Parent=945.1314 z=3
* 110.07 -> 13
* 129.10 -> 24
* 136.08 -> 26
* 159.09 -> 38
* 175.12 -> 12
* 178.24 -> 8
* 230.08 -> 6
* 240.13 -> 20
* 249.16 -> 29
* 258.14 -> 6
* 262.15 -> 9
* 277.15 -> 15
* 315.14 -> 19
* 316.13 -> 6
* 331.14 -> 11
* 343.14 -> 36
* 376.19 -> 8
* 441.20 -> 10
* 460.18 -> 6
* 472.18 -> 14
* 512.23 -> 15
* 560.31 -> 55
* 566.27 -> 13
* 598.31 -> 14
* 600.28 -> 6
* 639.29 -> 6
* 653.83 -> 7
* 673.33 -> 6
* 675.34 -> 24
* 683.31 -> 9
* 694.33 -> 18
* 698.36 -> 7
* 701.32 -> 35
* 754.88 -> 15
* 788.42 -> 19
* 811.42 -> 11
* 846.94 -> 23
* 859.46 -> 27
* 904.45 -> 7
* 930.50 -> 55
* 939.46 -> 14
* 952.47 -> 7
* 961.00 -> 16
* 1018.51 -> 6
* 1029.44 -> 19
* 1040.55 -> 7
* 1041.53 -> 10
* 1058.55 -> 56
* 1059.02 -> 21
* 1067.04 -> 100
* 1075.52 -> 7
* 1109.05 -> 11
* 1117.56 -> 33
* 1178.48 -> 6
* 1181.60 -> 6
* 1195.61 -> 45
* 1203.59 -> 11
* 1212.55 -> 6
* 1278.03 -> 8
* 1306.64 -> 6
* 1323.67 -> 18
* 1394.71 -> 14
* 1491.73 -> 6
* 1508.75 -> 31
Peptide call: YPVTPHDEAMALGEEATGKDTKGIFR
Confidence in the match: possible
Close rivals: n/a
Neutral mass: 2832.372 Da
Annotation:
y1: 175.12
y14: 1508.75
y14++: 754.88
y15++: 811.42
y16++: 846.94
y14-NH3: 1491.73
Imm-H: 110.07
Imm-Y: 136.08

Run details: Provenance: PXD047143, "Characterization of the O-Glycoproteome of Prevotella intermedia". Sample organism: Prevotella intermedia ATCC 25611 = DSM 20706. Sample conditions: strain: ATCC 25611. Digestion enzyme: trypsin. Mass spectrometer: Orbitrap Fusion Lumos.